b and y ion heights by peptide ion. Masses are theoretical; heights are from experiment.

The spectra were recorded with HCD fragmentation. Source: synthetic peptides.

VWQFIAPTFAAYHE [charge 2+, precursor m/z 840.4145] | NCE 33
* 148.060(1.1) (y1+)
* 285.119(74.0) (y2+)
* 286.155(99.7) (b2+)
* 414.214(100.0) (b3+)
* 448.183(40.1) (y3+)
* 468.217(10.2) (y8++)
* 503.735(2.2) (y9++)
* 519.220(31.1) (y4+)
* 561.282(31.9) (b4+)
* 590.257(24.3) (y5+)
* 674.366(4.3) (b5+)
* 737.325(14.0) (y6+)
* 745.403(4.0) (b6+)
* 838.373(8.2) (y7+)
* 935.426(90.8) (y8+)
* 1006.463(72.2) (y9+)
* 1119.547(32.6) (y10+)
* 1266.615(32.3) (y11+)
* 1394.674(5.9) (y12+)

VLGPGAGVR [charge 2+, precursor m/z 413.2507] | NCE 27
* 175.119(1.6) (y1+)
* 213.160(18.3) (b2+)
* 270.181(4.6) (b3+)
* 274.187(0.2) (y2+)
* 278.664(27.6) (y6++)
* 307.174(15.6) (y7++)
* 331.209(4.0) (y3+)
* 363.716(3.5) (y8++)
* 367.234(0.1) (b4+)
* 402.246(2.3) (y4+)
* 459.267(12.5) (y5+)
* 495.293(0.1) (b6+)
* 556.320(15.6) (y6+)
* 613.342(100.0) (y7+)
* 726.426(12.2) (y8+)

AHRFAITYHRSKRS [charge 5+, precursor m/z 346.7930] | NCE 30
* 209.103(18.2) (b2+)
* 256.640(31.2) (b4++)
* 262.151(10.5) (y2+)
* 292.159(30.2) (b5++)
* 317.193(30.7) (y5++)
* 385.723(100.0) (y6++)
* 467.254(56.7) (y7++)
* 477.278(21.1) (y4+)
* 512.273(31.7) (b4+)
* 517.778(71.1) (y8++)
* 574.320(21.2) (y9++)
* 583.310(36.0) (b5+)

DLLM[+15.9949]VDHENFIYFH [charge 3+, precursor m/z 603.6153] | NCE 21
* 156.077(8.0) (y1+)
* 229.118(38.1) (b2+)
* 290.150(1.8) (y4++)
* 303.145(3.3) (y2+)
* 342.202(10.9) (b3+)
* 363.684(2.0) (y5++)
* 420.700(0.9) (b7++)
* 420.706(0.9) (y6++)
* 466.208(11.3) (y3+)
* 485.221(1.2) (b8++)
* 485.227(1.2) (y7++)
* 489.238(6.9) (b4+)
* 542.242(4.5) (b9++)
* 553.756(3.3) (y8++)
* 579.293(9.0) (y4+)
* 588.306(3.0) (b5+)
* 611.270(13.4) (y9++)
* 615.777(7.2) (b10++)
* 660.804(21.5) (y10++)
* 672.319(1.7) (b11++)
* 703.333(0.7) (b6+)
* 734.322(66.9) (y11++)
* 790.864(100.0) (y12++)
* 840.392(2.4) (b7+)
* 840.404(2.4) (y6+)
* 969.435(0.9) (b8+)
* 969.446(0.9) (y7+)
* 1083.478(2.8) (b9+)
* 1230.546(2.3) (b10+)

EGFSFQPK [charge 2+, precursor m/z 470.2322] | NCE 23
* 147.113(4.3) (y1+)
* 187.071(9.4) (b2+)
* 244.166(94.3) (y2+)
* 260.150(0.5) (y4++)
* 303.666(8.7) (y5++)
* 334.140(4.2) (b3+)
* 372.224(40.2) (y3+)
* 377.200(36.5) (y6++)
* 405.711(1.2) (y7++)
* 421.172(1.0) (b4+)
* 519.293(64.6) (y4+)
* 606.325(100.0) (y5+)
* 696.299(1.1) (b6+)
* 753.393(16.2) (y6+)
* 810.414(7.3) (y7+)